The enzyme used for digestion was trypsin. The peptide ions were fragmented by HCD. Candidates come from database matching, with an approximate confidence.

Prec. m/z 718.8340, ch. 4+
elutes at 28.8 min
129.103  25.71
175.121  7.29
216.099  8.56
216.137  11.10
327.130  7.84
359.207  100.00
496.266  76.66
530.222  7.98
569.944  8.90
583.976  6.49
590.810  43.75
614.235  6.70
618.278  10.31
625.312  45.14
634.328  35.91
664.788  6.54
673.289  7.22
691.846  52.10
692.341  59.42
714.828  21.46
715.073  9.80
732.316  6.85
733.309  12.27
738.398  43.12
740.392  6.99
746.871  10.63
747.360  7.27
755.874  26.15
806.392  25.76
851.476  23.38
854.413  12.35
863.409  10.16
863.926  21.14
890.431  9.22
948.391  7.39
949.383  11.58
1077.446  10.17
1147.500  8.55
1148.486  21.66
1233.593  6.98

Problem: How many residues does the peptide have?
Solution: 27 residues long.

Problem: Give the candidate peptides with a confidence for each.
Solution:
  SKESGENSEQANTQDSGGSQLLEHPSR 99%

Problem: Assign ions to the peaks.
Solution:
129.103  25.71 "unassigned"
175.121  7.29 "y1"
216.099  8.56 "int NT"
216.137  11.10 "b2"
327.130  7.84 "unassigned"
359.207  100.00 "y3"
496.266  76.66 "y4"
530.222  7.98 "b10-NH3++"
569.944  8.90 "unassigned"
583.976  6.49 "unassigned"
590.810  43.75 "y11++"
614.235  6.70 "unassigned"
618.278  10.31 "b6"
625.312  45.14 "y5"
634.328  35.91 "y12++"
664.788  6.54 "unassigned"
673.289  7.22 "b13-NH3++"
691.846  52.10 "y13++"
692.341  59.42 "unassigned"
714.828  21.46 "unassigned"
715.073  9.80 "unassigned"
732.316  6.85 "b7"
733.309  12.27 "unassigned"
738.398  43.12 "y6"
740.392  6.99 "unassigned"
746.871  10.63 "y14-H2O++"
747.360  7.27 "y14-NH3++"
755.874  26.15 "y14++"
806.392  25.76 "y15++"
851.476  23.38 "y7"
854.413  12.35 "y16-H2O++"
863.409  10.16 "y16++"
863.926  21.14 "unassigned"
890.431  9.22 "y17-NH3++"
948.391  7.39 "b9"
949.383  11.58 "unassigned"
1077.446  10.17 "unassigned"
1147.500  8.55 "b11"
1148.486  21.66 "unassigned"
1233.593  6.98 "unassigned"

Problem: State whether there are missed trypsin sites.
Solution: Number missed: 1, directly after K2.

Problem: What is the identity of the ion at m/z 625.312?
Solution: m/z 625.312 is identified as y5, representing the last 5 residues (EHPSR), charge 1+.